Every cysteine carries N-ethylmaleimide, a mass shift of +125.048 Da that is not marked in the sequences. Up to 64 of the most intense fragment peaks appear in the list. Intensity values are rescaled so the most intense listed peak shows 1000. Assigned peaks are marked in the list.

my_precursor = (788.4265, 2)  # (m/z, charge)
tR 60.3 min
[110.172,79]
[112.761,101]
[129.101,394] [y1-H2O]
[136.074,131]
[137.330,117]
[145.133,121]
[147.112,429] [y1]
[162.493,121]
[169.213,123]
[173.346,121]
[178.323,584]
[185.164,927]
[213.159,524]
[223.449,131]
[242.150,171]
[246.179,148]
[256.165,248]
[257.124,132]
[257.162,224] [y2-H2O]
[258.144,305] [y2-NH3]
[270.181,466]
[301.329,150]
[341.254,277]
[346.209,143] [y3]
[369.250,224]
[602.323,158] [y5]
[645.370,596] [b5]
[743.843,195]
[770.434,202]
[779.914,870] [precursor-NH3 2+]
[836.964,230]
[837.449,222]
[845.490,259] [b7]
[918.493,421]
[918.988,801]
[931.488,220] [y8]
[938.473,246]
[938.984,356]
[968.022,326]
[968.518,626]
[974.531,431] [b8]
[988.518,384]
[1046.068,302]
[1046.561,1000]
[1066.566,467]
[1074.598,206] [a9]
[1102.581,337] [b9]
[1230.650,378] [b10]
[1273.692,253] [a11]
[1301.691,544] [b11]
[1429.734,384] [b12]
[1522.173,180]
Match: RDFLISLEQQAQK
Confidence: 0.99
Mods: none
Calculated monoisotopic mass: 1574.8417 Da
Error: -2.0 ppm
Matched intensity: 36%
Bonds covered: 7 of 12
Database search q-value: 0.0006
Measured neutral mass: 1574.838 Da
Order not shown by the fragments: R1-I5, S6-L7

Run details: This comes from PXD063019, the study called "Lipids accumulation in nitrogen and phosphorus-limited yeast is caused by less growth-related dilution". Species listed for the study: Yarrowia lipolytica and Rhodotorula toruloides. Experimental condition: strain: IFO0880; material: cells; method: label-free data-dependent acquisition, Orbitrap Fusion Lumos. Digestion protease: trypsin. Ion dissociation was performed by HCD.